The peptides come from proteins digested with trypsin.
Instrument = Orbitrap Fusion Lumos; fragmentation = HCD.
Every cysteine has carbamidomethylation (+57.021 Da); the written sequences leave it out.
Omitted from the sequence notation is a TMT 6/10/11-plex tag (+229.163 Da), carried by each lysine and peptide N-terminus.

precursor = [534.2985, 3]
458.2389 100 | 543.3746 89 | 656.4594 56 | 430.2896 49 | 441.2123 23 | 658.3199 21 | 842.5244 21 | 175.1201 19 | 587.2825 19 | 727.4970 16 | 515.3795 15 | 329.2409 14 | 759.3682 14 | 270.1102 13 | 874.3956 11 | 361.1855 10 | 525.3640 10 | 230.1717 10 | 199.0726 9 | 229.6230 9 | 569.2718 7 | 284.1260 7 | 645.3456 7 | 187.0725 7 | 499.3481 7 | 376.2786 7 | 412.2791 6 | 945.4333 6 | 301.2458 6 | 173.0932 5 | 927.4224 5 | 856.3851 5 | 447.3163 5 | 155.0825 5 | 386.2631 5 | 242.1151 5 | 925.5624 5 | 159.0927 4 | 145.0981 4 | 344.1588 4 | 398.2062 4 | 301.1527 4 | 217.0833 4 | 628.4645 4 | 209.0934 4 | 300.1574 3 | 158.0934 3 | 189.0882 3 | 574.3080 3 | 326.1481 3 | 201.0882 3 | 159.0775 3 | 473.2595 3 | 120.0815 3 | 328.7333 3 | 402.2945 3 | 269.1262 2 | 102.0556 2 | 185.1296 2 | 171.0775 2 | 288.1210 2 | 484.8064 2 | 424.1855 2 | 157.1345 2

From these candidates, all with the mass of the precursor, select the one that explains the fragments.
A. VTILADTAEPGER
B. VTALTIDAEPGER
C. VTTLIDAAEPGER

A, that is, VTILADTAEPGER.

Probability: 99%
Marked peaks: 102.0556 -> imm(E) | 145.0981 -> internal-TA-CO | 155.0825 -> internal-PG | 157.1345 -> internal-LA-CO | 158.0934 -> y1-NH3+ | 159.0775 -> internal-AD-CO | 173.0932 -> internal-TA | 175.1201 -> y1+ | 185.1296 -> internal-LA | 187.0725 -> internal-AD | 189.0882 -> internal-DT-CO | 199.0726 -> internal-DT-H2O | 201.0882 -> internal-AE | 217.0833 -> internal-DT | 229.6230 -> y4++ | 230.1717 -> intact tag | 270.1102 -> internal-ADT-H2O | 284.1260 -> internal-EPG | 288.1210 -> internal-ADT | 300.1574 -> internal-LAD | 301.2458 -> a1+ | 329.2409 -> b1+ | 344.1588 -> y3-NH3+ | 361.1855 -> y3+ | 402.2945 -> a2+ | 412.2791 -> b2-H2O+ | 430.2896 -> b2+ | 441.2123 -> y4-NH3+ | 458.2389 -> y4+ | 515.3795 -> a3+ | 525.3640 -> b3-H2O+ | 543.3746 -> b3+ | 569.2718 -> y5-H2O+ | 587.2825 -> y5+ | 628.4645 -> a4+ | 656.4594 -> b4+ | 658.3199 -> y6+ | 727.4970 -> b5+ | 759.3682 -> y7+ | 842.5244 -> b6+ | 856.3851 -> y8-H2O+ | 874.3956 -> y8+ | 925.5624 -> b7-H2O+ | 927.4224 -> y9-H2O+ | 945.4333 -> y9+